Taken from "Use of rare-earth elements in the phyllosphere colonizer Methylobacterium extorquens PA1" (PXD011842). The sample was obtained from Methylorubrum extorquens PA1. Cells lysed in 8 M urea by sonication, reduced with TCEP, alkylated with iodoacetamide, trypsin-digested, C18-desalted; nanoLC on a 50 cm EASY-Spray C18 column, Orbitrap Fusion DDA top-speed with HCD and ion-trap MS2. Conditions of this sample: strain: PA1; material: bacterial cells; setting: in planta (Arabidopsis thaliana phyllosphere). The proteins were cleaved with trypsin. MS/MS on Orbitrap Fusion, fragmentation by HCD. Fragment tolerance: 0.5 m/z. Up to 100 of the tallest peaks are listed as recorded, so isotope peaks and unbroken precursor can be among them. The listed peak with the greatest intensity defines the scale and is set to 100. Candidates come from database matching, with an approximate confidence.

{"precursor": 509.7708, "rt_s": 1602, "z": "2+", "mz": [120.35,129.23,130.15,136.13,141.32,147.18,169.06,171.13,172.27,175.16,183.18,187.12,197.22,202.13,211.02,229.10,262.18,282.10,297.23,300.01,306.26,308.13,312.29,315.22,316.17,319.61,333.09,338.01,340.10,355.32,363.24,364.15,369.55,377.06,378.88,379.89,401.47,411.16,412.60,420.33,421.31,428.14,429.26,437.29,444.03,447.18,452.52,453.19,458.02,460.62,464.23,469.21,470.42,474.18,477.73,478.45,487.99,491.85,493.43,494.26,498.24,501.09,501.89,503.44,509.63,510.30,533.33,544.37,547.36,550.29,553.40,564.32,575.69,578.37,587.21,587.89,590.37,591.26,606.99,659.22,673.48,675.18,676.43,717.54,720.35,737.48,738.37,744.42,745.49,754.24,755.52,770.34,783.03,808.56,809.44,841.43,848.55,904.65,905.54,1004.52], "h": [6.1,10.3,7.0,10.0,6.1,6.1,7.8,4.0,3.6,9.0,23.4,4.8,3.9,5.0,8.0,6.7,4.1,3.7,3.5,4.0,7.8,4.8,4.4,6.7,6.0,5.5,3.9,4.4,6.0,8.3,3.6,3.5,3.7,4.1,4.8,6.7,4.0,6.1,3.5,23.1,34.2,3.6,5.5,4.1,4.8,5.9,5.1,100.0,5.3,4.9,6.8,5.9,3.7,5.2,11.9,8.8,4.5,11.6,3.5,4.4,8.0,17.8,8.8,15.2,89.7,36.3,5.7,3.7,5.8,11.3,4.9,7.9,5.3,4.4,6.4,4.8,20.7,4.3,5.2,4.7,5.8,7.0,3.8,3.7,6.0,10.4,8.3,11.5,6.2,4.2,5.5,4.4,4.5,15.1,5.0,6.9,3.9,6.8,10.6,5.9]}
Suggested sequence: LPAM[+15.9949]GIGTSR [high, 99%]
Formula: C42H75N13O14S
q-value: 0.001
What each peak is:
ion	m/z
y1	175.16
a2	183.18
y2	262.18
y3	363.24
y4	420.33
b4	429.26
y9++	453.19
precursor-H2O++	501.09
y5	533.33
y6	590.37
y6 13C	591.26
y7	737.48
y8	808.56
y8 13C	809.44
y9	905.54